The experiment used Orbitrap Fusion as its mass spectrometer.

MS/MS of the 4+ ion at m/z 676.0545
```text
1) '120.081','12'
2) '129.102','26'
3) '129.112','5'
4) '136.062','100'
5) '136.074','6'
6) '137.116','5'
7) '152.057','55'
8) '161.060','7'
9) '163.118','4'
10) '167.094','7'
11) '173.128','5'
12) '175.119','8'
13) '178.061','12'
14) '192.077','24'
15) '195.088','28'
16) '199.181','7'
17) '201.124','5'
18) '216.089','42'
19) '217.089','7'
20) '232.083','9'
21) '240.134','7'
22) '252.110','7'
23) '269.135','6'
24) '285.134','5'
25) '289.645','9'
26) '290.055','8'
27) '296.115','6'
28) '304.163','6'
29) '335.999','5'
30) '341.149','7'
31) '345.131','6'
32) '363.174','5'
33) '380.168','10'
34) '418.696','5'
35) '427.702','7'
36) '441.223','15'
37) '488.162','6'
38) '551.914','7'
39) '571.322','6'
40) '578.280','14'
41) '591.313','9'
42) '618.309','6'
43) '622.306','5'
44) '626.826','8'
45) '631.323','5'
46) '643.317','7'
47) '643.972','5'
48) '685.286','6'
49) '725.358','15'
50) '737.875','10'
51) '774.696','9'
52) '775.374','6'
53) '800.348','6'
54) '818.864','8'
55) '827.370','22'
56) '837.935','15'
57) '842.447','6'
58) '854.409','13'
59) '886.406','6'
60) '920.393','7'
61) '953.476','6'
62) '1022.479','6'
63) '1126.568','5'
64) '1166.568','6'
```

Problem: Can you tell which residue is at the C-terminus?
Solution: Arginine, i.e. R.

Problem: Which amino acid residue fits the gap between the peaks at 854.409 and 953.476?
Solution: The residue mass of valine (V) is 99.068, which matches the gap of 99.067.

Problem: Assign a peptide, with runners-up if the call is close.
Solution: GHGQPGADAEKPFY(+79.97)VNVEFHHER
Estimated confidence: 0.99

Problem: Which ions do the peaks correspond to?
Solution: 175.119 (y1), 304.163 (y2), 441.223 (y3), 578.280 (y4), 289.645 (y4++), 725.358 (y5), 363.174 (y5++), 854.409 (y6), 427.702 (y6++), 953.476 (y7), 1166.568 (y9), 827.370 (y12++), 551.914 (y12+++), 774.696 (y19+++), 195.088 (b2), 252.110 (b3), 380.168 (b4), 920.393 (b10), 418.696 (y6-H2O++), 818.864 (y12-NH3++), 167.094 (a2), 341.149 (int. PGAD), 488.162 (int. PFY(+79.97)), 800.348 (int. PFY(+79.97)VNV), 120.081 (imm. F), 129.112 (imm. R), 136.074 (imm. Y)